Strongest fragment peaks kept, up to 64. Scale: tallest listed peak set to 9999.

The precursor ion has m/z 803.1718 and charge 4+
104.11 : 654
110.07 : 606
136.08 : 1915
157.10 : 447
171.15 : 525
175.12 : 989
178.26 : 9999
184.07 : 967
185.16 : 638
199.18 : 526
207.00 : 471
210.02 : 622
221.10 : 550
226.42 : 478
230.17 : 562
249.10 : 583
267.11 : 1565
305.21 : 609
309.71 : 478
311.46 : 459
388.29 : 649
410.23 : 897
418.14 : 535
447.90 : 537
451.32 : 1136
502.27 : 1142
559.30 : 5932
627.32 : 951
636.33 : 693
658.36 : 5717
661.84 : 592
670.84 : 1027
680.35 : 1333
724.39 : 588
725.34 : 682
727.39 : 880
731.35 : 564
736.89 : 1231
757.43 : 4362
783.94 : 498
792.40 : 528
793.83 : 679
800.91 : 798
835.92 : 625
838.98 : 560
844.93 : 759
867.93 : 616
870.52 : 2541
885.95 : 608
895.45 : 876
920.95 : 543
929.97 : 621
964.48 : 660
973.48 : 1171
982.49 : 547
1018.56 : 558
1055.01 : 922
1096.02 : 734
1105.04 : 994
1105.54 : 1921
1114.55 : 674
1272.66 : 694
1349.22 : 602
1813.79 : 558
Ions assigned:
110.07,imm H
136.08,imm Y
157.10,int VG
175.12,y1
249.10,b2-H2O
267.11,b2
305.21,tag ion
502.27,y4
559.30,y5
627.32,b9-H2O++
636.33,b9++
658.36,y6
670.84,b10-H2O++
727.39,b11-H2O++
757.43,y7
792.40,b12-NH3++
800.91,b12++
835.92,b13-NH3++
870.52,y8
885.95,b14-H2O++
973.48,b16-NH3++
1055.01,b17-NH3++
1105.04,b18-H2O++
1105.54,b18-NH3++
Proposed peptides:
1. EHGESLDK[TMTpro]ASIESTSSYTLLVVGNVNR 90%
Modifications: a TMTpro tag on K8; Formula: C131[13C]7H226N36[15N]2O49; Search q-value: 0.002; Source protein: Titin (Ttn, A2ASS6); Location: 23686-23712; Taxon: Mus musculus; Stretches of unproven order: E1-H2, G3-A9, S10-E12, S13-L19, N24-N26

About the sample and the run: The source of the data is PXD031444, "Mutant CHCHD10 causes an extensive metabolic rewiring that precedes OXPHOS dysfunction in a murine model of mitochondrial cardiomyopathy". Sample source (organism): Mus musculus. Recorded for this sample: material: heart. Protein cleavage by trypsin. Acquisition: HCD on Orbitrap Fusion Lumos.